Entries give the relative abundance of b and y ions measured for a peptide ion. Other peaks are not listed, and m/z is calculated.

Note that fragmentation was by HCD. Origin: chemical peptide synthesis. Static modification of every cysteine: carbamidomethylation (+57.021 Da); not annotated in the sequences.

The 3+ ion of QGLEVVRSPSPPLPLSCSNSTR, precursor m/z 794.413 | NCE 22
175.119	7	y1
186.087	9	b2
299.171	15	b3
428.214	6	b4
477.242	100	y4
511.240	68	y9++
527.282	7	b5
527.288	7	b10++
564.274	5	y5
575.814	7	b11++
616.309	5	y11++
624.341	11	b12++
664.835	97	y12++
680.883	34	b13++
708.351	5	y13++
756.877	18	y14++
800.393	5	y15++
811.336	14	y7
878.444	20	y16++
927.978	28	y17++
977.512	17	y18++
1021.473	61	y9
1042.034	28	y19++
1053.569	26	b10
1098.576	17	y20++
1134.557	8	y10
1231.610	10	y11
1360.758	16	b13

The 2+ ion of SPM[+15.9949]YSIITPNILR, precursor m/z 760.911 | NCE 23
175.119	6	y1
185.092	7	b2
288.203	8	y2
332.127	12	b3
401.287	1	y3
495.191	40	b4
515.330	1	y4
582.223	33	b5
595.351	1	y10++
612.383	70	y5
668.868	33	y11++
695.307	30	b6
713.430	94	y6
717.395	34	y12++
808.391	34	b7
826.515	100	y7
909.439	19	b8
939.599	36	y8
1026.631	45	y9
1120.534	1	b10
1189.694	24	y10
1233.618	2	b11
1336.729	6	y11
1346.702	2	b12

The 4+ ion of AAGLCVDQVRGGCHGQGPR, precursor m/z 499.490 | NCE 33
143.081	18	b2
175.119	2	y1
200.103	18	b3
272.172	1	y2
313.187	2	b4
326.170	6	y6++
329.193	4	y3
406.185	1	y7++
436.883	7	y12+++
457.252	4	y4
463.206	2	y9++
475.225	15	y13+++
508.248	21	y14+++
514.273	18	y5
541.257	6	y10++
556.256	14	b16+++
561.591	52	y15+++
590.791	10	y11++
599.286	5	y16+++
618.293	4	y17+++
641.972	1	y18+++
651.332	4	y6
654.821	31	y12++
712.334	100	y13++
761.868	52	y14++
833.880	5	b16++
841.884	59	y15++
868.384	1	y8
898.426	1	y16++
925.406	4	y9

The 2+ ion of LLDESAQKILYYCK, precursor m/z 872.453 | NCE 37
147.113	24	y1
227.175	35	b2
307.143	100	y2
342.202	30	b3
470.207	46	y3
558.277	3	b5
629.314	4	b6
633.270	39	y4
637.334	4	y10++
701.855	2	y11++
746.354	27	y5
757.373	7	b7
759.369	2	y12++
815.911	2	y13++
859.438	18	y6
885.468	12	b8
987.533	13	y7
998.552	15	b9
1111.636	4	b10
1115.592	5	y8
1186.629	5	y9
1273.661	4	y10
1517.730	4	y12

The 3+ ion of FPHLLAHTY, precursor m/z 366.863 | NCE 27
182.081	30	y1
191.597	3	b3++
245.128	2	b2
283.129	40	y2
302.658	1	y5++
382.187	32	b3
408.729	6	b7++
420.188	20	y3
427.730	63	y7++
459.253	3	b8++
476.256	100	y8++
491.225	21	y4
495.271	9	b4
604.309	22	y5
608.355	1	b5
679.393	10	b6
717.393	45	y6
854.452	11	y7

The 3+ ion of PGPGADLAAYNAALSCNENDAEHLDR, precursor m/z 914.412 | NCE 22
155.081	26	b2
175.119	48	y1
252.134	6	b3
270.648	5	y4++
290.146	48	y2
309.156	17	b4
370.688	21	y6++
380.193	73	b5
403.230	40	y3
428.201	5	y7++
485.223	30	y8++
495.220	100	b6
540.289	84	y4
606.766	17	y10++
608.304	37	b7
669.331	37	y5
679.341	49	b8
686.781	47	y11++
730.297	95	y12++
740.369	41	y6
750.378	55	b9
786.839	52	y13++
822.358	33	y14++
855.396	23	y7
857.876	18	y15++
969.438	46	y8
996.429	57	y17++
1027.484	28	b11
1031.948	61	y18++
1067.466	66	y19++
1098.481	44	y9
1098.521	44	b12
1124.008	74	y20++
1169.559	77	b13
1170.003	19	b23++
1181.522	49	y21++
1212.524	46	y10
1217.040	14	y22++
1226.545	20	b24++
1245.551	8	y23++
1282.643	42	b14
1284.059	25	b25++
1294.078	13	y24++
1322.588	19	y25++
1369.675	17	b15
1372.555	33	y11
1459.587	70	y12
1572.671	20	y13

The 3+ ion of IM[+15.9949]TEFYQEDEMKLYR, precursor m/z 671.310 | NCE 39
175.119	100	y1
261.127	26	b2
338.182	32	y2
451.266	60	y3
477.739	9	y7++
579.361	35	y4
606.290	10	y9++
710.402	46	y5
839.444	65	y6
954.471	61	y7
1083.514	76	y8
1211.573	39	y9
1374.636	21	y10
1521.704	18	y11

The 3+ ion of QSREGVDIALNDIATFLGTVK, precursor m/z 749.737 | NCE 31
147.113	24	y1
386.683	28	b7++
404.250	20	y4
443.225	29	b8++
478.743	38	b9++
517.334	14	y5
592.307	8	b11++
649.820	28	b12++
664.403	15	y6
765.451	47	y7
772.358	55	b7
836.488	100	y8
949.572	30	y9
956.480	71	b9
1064.599	24	y10
1069.564	17	b10
1178.642	39	y11
1298.634	17	b12

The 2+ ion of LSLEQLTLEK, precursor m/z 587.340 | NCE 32
147.113	36	y1
201.123	100	b2
276.155	21	y2
314.207	4	b3
366.219	2	y6++
389.239	25	y3
430.740	3	y7++
443.250	11	b4
487.282	22	y8++
490.287	57	y4
530.798	3	y9++
571.309	8	b5
603.371	42	y5
731.430	65	y6
785.440	4	b7
860.472	100	y7
973.556	69	y8
1060.589	77	y9